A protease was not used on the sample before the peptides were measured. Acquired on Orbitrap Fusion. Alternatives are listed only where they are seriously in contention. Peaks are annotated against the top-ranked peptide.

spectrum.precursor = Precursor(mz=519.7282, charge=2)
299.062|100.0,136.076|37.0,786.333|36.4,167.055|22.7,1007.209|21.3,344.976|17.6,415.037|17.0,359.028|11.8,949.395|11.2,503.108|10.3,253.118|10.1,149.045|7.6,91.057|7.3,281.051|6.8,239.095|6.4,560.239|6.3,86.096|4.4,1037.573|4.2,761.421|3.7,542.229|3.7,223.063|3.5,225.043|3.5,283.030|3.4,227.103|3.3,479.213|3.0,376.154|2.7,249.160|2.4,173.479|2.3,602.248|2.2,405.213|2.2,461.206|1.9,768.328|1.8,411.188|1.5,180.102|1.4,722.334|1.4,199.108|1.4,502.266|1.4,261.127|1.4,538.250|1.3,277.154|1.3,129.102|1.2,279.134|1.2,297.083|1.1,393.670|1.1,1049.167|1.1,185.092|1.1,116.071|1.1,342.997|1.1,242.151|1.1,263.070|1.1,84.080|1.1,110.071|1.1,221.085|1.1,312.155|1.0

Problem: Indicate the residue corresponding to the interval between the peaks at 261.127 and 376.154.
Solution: The separation is 115.027, consistent with aspartate (D) at residue mass 115.027.

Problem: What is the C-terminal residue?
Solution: Alanine, A.

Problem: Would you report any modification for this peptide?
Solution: Yes. Modification(s): oxidation on M2.

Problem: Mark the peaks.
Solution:
* 253.118 = y2 +YA
* 479.213 = y4 +PE
* 261.127 = b2 +LM(+15.99)
* 376.154 = b3 +D
* 560.239 = b5 +PS
* 786.333 = b7 +PE
* 949.395 = b8 +Y
* 461.206 = y4-H2O
* 312.155 = b3-CH4SO
* 542.229 = b5-H2O
* 722.334 = b7-CH4SO
* 768.328 = b7-H2O
* 411.188 = PSPE internal
* 86.096 = immonium L/I
* 136.076 = immonium Y

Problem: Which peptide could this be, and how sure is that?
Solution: LM(+15.99)DPSPEYA
Estimated probability: 99%
Other possibilities: none close

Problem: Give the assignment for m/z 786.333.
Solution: Ion b7 is the peak at m/z 786.333: the first 7 residues (LMDPSPE), charge 1+.